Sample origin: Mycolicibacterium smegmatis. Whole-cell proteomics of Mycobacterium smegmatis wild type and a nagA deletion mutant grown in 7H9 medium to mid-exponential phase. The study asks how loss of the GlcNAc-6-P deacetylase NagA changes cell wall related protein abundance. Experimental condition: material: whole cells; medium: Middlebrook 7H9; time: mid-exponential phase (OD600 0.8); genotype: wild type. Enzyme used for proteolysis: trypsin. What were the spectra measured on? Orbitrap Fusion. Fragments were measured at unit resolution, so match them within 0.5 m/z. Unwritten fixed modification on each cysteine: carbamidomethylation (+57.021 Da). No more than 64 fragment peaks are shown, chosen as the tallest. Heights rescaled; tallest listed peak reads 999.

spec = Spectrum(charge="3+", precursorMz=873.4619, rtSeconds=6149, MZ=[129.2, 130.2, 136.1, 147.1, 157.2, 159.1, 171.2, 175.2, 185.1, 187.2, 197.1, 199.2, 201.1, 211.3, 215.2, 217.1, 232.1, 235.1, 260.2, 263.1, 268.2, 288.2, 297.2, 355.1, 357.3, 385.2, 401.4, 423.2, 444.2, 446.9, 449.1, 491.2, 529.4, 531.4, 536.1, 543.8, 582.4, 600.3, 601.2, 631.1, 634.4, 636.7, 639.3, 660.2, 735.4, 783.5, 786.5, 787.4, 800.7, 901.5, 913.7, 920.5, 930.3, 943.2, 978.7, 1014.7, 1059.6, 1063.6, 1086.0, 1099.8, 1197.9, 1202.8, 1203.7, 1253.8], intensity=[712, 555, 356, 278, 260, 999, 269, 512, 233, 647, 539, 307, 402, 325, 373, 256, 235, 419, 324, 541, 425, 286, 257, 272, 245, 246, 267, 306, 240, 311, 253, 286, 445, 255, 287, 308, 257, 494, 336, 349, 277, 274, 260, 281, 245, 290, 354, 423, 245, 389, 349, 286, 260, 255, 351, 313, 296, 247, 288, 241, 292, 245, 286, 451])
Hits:
1. ITAYSDRLLEDLDVLDWPEKVK (prob. 99%)
Modified residues: none
Calculated monoisotopic mass: 2617.3639 Da
Precursor mass error: -0.0 ppm
Matched intensity: 35%
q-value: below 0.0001
Peak identities:
y1 147.1
y5 600.3
y6 786.5
y7 901.5
y8 1014.7
y13³⁺ 529.4
y18²⁺ 1086.0
y20²⁺ 1202.8
b2 215.2
b8 920.5
b11²⁺ 639.3
y1-H2O 129.2
y3-NH3 357.3
b2-H2O 197.1
b3-H2O 268.2
a2 187.2
imm Y 136.1
imm W 159.1